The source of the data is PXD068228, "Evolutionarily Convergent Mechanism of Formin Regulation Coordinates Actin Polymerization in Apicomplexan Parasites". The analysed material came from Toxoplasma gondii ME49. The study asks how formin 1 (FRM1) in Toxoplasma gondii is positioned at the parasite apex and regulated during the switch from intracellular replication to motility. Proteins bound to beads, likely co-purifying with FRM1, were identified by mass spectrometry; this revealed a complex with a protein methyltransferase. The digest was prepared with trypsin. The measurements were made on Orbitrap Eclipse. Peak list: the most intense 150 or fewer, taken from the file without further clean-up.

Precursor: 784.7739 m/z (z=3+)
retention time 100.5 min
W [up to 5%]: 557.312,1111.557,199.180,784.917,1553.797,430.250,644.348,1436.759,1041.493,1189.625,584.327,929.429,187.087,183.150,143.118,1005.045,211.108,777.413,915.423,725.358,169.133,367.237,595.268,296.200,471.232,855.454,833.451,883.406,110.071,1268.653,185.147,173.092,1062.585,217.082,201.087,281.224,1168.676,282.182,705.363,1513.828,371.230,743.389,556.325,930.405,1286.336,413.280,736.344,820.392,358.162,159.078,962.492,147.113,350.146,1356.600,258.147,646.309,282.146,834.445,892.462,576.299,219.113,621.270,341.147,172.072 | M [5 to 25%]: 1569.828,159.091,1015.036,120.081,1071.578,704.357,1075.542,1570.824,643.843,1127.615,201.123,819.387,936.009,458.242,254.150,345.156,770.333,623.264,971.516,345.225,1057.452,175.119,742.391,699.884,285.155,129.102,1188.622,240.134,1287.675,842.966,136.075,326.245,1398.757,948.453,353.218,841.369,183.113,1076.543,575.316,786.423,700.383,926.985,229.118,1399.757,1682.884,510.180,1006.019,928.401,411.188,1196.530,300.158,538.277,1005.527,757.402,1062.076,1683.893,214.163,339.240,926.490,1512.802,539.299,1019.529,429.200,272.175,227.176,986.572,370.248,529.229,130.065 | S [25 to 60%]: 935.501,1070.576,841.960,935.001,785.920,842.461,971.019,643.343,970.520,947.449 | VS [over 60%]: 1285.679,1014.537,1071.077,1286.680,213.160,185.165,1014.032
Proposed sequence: VLLSAWLGNLPLKQDETEGLR
ID confidence: probable, 90%
Modified residues: none
Molecular formula: C106H174N28O32
Backbone bonds with an ion: 17 of 20
Source protein: HEAT repeat-containing protein (TGME49_229180, A0A125YUH4)
Neutral mass: 2351.300 Da
Stretches of unproven order: V1-L2, T17-E18, G19-L20
Labelled peaks:
175.12  y1
345.23  y3
575.32  y5
704.36  y6
819.39  y7
947.45  y8
1075.54  y9
538.28  y9++
1188.62  y10
1285.68  y11
643.34  y11++
1398.76  y12
699.88  y12++
1512.80  y13
1569.83  y14
841.96  y15++
935.00  y16++
970.52  y17++
1014.03  y18++
1070.58  y19++
213.16  b2
326.25  b3
413.28  b4
557.31  y5-H2O
929.43  y8-H2O
1268.65  y11-NH3
833.45  y15-NH3++
926.49  y16-NH3++
1005.53  y18-NH3++
185.17  a2
159.08  int SA
172.07  int GN
183.11  int LS-H2O
199.18  int LL-CO
201.12  int LS
227.18  int LL
282.15  int EGL-H2O
285.16  int LGN
300.16  int EGL
339.24  int PLK
345.16  int SAW
370.25  int LKQ
458.24  int LSAW
159.09  immonium W
214.16  b2 iso1
643.84  y11++ iso1
644.35  y11++ iso2
700.38  y12++ iso1
705.36  y6 iso1
820.39  y7 iso1
842.46  y15++ iso1
842.97  y15++ iso2
926.99  y16-NH3++ iso1
935.50  y16++ iso1
936.01  y16++ iso2
948.45  y8 iso1
971.02  y17++ iso1
971.52  y17++ iso2
1014.54  y18++ iso1
1015.04  y18++ iso2
1071.08  y19++ iso1
1071.58  y19++ iso2
1076.54  y9 iso1
1189.63  y10 iso1
1286.68  y11 iso1
1287.68  y11 iso2
1399.76  y12 iso1
1570.82  y14 iso1